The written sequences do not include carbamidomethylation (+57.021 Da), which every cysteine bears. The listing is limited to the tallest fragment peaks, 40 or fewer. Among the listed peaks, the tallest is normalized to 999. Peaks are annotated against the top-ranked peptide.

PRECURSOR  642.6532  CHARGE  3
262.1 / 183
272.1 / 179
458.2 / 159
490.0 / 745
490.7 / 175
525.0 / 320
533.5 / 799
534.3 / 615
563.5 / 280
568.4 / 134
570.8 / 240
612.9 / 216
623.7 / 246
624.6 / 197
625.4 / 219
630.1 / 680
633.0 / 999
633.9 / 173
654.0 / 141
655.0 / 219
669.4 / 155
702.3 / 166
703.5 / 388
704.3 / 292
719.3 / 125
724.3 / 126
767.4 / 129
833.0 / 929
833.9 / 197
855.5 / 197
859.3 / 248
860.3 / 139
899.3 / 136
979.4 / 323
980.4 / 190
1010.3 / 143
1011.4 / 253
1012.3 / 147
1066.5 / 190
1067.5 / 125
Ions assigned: y2 = 262.1, y4 = 490.0, y6 = 702.3, y16(2+) = 855.5, y16(3+) = 570.8, b9 = 859.3, b11(2+) = 563.5, b12(2+) = 612.9, b13(2+) = 669.4, b14(2+) = 719.3, b16(2+) = 833.0, b9 13C = 860.3
Ranking:
- SEAAGAKEDEHVIVLDDK	favoured, 80%

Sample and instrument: Sampled organism(s): Ceratopteris richardii. Experimental condition: run type: fraction series; material: frond extract; extract: native extract, size exclusion chromatography. Enzyme: trypsin. Mass spectrometer used: Orbitrap Fusion. Low-resolution MS/MS; allow 0.5 m/z on fragment masses.